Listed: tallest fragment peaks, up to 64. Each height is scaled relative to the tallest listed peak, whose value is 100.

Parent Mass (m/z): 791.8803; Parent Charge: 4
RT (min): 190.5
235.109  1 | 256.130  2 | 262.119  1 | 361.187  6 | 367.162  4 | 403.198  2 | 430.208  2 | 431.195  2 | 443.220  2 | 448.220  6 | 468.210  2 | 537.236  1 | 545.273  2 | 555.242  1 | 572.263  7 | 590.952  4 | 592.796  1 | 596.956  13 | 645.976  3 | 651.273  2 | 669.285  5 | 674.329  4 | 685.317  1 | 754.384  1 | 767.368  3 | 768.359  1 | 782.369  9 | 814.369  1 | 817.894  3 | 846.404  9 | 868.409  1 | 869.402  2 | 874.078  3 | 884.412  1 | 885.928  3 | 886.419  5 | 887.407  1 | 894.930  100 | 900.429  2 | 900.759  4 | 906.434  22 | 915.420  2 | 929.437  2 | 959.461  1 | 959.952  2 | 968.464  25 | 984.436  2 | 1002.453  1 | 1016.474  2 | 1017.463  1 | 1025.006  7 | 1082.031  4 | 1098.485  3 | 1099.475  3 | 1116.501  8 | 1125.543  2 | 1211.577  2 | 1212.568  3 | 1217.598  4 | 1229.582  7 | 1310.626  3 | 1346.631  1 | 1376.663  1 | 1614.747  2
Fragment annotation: 443.220 = y3+; 572.263 = y4+; 592.796 = y9++; 674.329 = y10++; 767.368 = y11++; 817.894 = y12++; 846.404 = y13++; 894.930 = y14++; 596.956 = y14+++; 968.464 = y15++; 645.976 = y15+++; 1025.006 = y16++; 1082.031 = y17++; 1125.543 = y18++; 1310.626 = y22++; 874.078 = y22+++; 906.434 = y23+++; 361.187 = b3+; 448.220 = b4+; 545.273 = b5+; 814.369 = b8+; 915.420 = b9+; 1002.453 = b10+; 1116.501 = b11+; 1229.582 = b12+; 1376.663 = b13+; 669.285 = y5-H2O+; 885.928 = y14-H2O++; 886.419 = y14-NH3++; 959.461 = y15-H2O++; 959.952 = y15-NH3++; 430.208 = b4-H2O+; 431.195 = b4-NH3+; 984.436 = b10-H2O+; 1098.485 = b11-H2O+; 1099.475 = b11-NH3+; 1211.577 = b12-H2O+; 1614.747 = b16-NH3+; 235.109 = FS internal; 256.130 = PGT internal; 262.119 = NF internal; 367.162 = PPGD internal; 403.198 = FPGT internal; 468.210 = PPGDT internal; 555.242 = PPGDTS internal
Candidates, best first:
#1 VNFSPPGDTSNLFPGTWYLERVDEMHR [almost certain, 99%]
Modified residues: none; Molecular formula: C142H206N38O43S; Error: +3.1 ppm; Matched intensity: 86%; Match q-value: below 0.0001; Source protein: Hydroxymethylglutaryl-CoA synthase, mitochondrial (Hmgcs2, P54869); Residues: 474-500; Taxon: Mus musculus; Stretches of unproven order: V1-F3, P6-D8, L19-D23, M25-R27

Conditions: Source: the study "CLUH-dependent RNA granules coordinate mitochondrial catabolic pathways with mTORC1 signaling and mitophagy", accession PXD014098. The sample comes from Mus musculus. Sample details: material: primary hepatocytes; genotype: liver-specific Cluh knockout. The peptides result from digestion with trypsin. Mass spectrometer Q Exactive, fragmentation HCD.